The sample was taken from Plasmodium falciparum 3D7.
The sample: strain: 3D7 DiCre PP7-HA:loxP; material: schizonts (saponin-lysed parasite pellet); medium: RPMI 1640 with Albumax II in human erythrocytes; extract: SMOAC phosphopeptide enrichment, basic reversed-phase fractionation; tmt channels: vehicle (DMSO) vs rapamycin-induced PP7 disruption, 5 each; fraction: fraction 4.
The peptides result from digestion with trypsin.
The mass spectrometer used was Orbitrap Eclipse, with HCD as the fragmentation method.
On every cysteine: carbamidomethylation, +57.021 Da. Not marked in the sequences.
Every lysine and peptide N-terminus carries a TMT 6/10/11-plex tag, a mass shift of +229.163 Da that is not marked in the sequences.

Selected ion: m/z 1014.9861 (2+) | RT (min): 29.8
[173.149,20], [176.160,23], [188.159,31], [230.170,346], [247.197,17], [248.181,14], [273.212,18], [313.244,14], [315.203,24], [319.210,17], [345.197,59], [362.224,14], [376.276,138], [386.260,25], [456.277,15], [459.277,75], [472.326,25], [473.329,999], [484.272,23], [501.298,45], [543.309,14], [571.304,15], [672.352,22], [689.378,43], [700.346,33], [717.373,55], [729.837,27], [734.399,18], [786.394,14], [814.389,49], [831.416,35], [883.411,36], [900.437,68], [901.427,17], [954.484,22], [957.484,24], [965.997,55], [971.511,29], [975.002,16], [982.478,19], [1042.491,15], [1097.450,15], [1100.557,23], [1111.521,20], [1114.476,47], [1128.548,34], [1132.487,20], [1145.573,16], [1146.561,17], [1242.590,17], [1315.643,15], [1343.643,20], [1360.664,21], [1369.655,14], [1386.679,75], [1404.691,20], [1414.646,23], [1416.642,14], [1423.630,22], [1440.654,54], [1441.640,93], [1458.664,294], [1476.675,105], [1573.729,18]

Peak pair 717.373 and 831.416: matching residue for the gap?
Observed 114.043, residue mass 114.043, matched to asparagine (N).

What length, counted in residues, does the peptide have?
The peptide is 13 residues long.

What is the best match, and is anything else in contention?
DRSENSVENT[Phospho]DPK
Assignment confidence: 0.99
Alternatives: none close

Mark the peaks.
376.28 = y1, 473.33 = y2, 883.41 = y5, 1111.52 = y7, 345.20 = b1, 501.30 = b2, 717.37 = b4, 831.42 = b5, 1146.56 = b8, 484.27 = b2-NH3, 571.30 = b3-NH3, 700.35 = b4-NH3, 814.39 = b5-NH3, 900.44 = b6-H2O, 901.43 = b6-NH3, 1128.55 = b8-H2O, 1242.59 = b9-H2O, 1343.64 = b10-H3PO4, 1458.66 = b11-H3PO4, 729.84 = b11-H3PO4^2, 689.38 = a4, 966.00 = parent-H3PO4^2, 230.17 = cleaved tag

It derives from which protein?
Nucleosome assembly protein (PF3D7_0919000, Q8I2W3), residues 4 to 16.